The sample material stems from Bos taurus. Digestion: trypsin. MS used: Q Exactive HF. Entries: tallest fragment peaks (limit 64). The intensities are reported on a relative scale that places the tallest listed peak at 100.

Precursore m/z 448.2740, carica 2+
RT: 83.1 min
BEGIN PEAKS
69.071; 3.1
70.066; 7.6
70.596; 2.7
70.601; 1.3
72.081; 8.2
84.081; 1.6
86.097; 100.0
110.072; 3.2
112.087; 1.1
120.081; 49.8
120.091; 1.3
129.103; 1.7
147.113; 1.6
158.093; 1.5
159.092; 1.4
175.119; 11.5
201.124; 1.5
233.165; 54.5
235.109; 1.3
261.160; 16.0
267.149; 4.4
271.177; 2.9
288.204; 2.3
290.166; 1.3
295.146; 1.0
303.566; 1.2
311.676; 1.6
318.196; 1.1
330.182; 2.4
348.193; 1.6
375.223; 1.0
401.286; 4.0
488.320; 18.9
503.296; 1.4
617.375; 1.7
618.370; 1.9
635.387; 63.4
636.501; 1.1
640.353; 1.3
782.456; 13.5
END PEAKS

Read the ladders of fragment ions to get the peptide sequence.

The precursor at m/z 448.2740 with charge 2+ has a neutral mass of 894.533 Da.

y series, read from the C-terminus, beginning at water plus a proton (19.018):
y1 175.119: +156.101 = R
y2 288.204: +113.085 = L/I
y3 401.286: +113.082 = L/I
y4 488.320: +87.034 = S
y5 635.387: +147.067 = F
y6 782.456: +147.069 = F
MH+ exceeds the last y ion by 113.08, corresponding to L/I

Record: peptide IFFSLLR, matched; mass 894.533 Da, calculated. The masses do not tell L from I, so that choice is not read from the ladders.

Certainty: strong, 95%
Peak labels: 86.097 (Imm-L/I); 112.087 (Imm-R-NH3); 120.081 (Imm-F); 158.093 (y1-NH3); 175.119 (y1); 201.124 (internal-SL); 233.165 (a2); 235.109 (internal-FS); 261.160 (b2); 267.149 (internal-FF-CO); 271.177 (y2-NH3); 288.204 (y2); 295.146 (internal-FF); 318.196 (y5 2+); 330.182 (internal-FSL-H2O); 348.193 (internal-FSL); 401.286 (y3); 488.320 (y4); 617.375 (y5-H2O); 635.387 (y5); 782.456 (y6)